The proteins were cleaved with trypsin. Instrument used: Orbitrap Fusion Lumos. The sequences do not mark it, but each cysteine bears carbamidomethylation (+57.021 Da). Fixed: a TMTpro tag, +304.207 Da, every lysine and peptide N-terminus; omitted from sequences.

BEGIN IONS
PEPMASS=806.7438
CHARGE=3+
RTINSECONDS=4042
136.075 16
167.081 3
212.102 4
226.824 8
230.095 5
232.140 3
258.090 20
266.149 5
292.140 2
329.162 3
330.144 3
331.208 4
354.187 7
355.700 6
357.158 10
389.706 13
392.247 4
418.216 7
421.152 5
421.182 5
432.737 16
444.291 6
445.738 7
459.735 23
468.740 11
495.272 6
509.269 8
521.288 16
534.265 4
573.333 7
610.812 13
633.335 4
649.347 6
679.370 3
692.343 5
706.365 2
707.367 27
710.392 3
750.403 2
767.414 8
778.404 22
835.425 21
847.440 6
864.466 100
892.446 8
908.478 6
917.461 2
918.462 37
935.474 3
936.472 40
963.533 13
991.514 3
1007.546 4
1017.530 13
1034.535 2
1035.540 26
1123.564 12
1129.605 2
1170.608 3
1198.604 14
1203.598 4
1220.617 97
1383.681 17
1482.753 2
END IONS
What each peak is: y2 +GR (232.140); y3 +V (331.208); y4 +I (444.291); y5 +E (573.333); y6 +H (710.392); y6^2 (355.700); y7 +G (767.414); y8 +P (864.466); y8^2 (432.737); y9 +V (963.533); y10 +C (1123.564); y11 +P (1220.617); y11^2 (610.812); y12 +Y (1383.681); y12^2 (692.343); y13 +V (1482.753); b1 +S (392.247); b2 +E (521.288); b3 +W (707.367); b4 +A (778.404); b5 +G (835.425); b6 +T (936.472); b7 +V (1035.540); b8 +Y (1198.604); y8-17 (847.440); y11-17 (1203.598); b6-18 (918.462); b7-18 (1017.530); a3 (679.370); a6 (908.478); a7 (1007.546); a8 (1170.608); internal-PC-28 (230.095); internal-PC (258.090); internal-PGH (292.140); internal-PCV (357.158); internal-YPC (421.152); internal-PGHE (421.182); internal-PGHEI (534.265); internal-PGHEIV (633.335); imm. Y (136.075)
Peptide matches:
1) SEWAGTVYPCVPGHEIVGR, 99%
Precursor error: -1.1 ppm | Share of listed intensity explained: 82% | Backbone bonds with an ion: 17 of 18 | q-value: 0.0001 | Observed mass: 2417.210 Da